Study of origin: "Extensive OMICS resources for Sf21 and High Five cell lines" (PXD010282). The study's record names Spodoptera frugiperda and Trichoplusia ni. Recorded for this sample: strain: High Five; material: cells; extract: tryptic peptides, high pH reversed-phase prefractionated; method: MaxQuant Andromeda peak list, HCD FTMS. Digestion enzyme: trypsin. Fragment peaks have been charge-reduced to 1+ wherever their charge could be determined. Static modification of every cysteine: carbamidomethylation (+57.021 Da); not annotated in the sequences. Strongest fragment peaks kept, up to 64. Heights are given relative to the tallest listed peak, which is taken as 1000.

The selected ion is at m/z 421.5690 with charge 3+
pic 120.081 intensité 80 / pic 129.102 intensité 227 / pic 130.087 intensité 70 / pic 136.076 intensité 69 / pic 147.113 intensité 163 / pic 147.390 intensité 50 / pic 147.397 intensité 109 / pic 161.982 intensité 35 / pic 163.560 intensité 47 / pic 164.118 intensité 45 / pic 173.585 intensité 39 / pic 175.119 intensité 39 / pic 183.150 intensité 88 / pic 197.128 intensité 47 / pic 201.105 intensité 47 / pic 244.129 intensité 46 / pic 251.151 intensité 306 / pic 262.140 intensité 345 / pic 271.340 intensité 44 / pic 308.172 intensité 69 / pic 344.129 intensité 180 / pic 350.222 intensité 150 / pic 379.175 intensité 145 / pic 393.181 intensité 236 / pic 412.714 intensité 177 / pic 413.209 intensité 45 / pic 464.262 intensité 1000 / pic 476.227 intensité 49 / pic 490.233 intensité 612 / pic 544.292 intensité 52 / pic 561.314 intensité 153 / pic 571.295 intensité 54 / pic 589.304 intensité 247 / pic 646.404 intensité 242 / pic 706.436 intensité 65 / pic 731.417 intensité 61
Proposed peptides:
1) LHVNPLVPMDK	0.50
2) LHVNPIVPMDK	0.50
Neutral mass: 1261.685 Da
Peak labels, assuming the first:
pic 120.081 intensité 80 "?" / pic 129.102 intensité 227 "y1-H2O" / pic 130.087 intensité 70 "y1-NH3" / pic 136.076 intensité 69 "?" / pic 147.113 intensité 163 "y1" / pic 147.390 intensité 50 "?" / pic 147.397 intensité 109 "?" / pic 161.982 intensité 35 "?" / pic 163.560 intensité 47 "?" / pic 164.118 intensité 45 "?" / pic 173.585 intensité 39 "?" / pic 175.119 intensité 39 "?" / pic 183.150 intensité 88 "?" / pic 197.128 intensité 47 "internal VP" / pic 201.105 intensité 47 "?" / pic 244.129 intensité 46 "y2-H2O" / pic 251.151 intensité 306 "b2" / pic 262.140 intensité 345 "y2" / pic 271.340 intensité 44 "?" / pic 308.172 intensité 69 "?" / pic 344.129 intensité 180 "internal PMD" / pic 350.222 intensité 150 "b3" / pic 379.175 intensité 145 "?" / pic 393.181 intensité 236 "y3" / pic 412.714 intensité 177 "?" / pic 413.209 intensité 45 "?" / pic 464.262 intensité 1000 "b4" / pic 476.227 intensité 49 "?" / pic 490.233 intensité 612 "y4" / pic 544.292 intensité 52 "b5-NH3" / pic 561.314 intensité 153 "b5" / pic 571.295 intensité 54 "y5-H2O" / pic 589.304 intensité 247 "y5" / pic 646.404 intensité 242 "?" / pic 706.436 intensité 65 "?" / pic 731.417 intensité 61 "?"